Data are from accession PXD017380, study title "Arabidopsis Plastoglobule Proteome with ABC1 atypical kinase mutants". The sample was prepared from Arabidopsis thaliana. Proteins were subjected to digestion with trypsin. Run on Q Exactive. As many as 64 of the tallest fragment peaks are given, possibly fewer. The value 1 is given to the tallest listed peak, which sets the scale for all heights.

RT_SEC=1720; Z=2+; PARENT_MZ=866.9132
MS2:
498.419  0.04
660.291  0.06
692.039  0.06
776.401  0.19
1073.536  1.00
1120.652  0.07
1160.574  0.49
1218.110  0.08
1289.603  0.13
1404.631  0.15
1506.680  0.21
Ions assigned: 776.401 y7, 1073.536 y10, 1160.574 y11, 1289.603 y12, 1404.631 y13, 660.291 b6
Potential peptides: {"LNTDESPAT(fo)PGQYGVR": 0.40}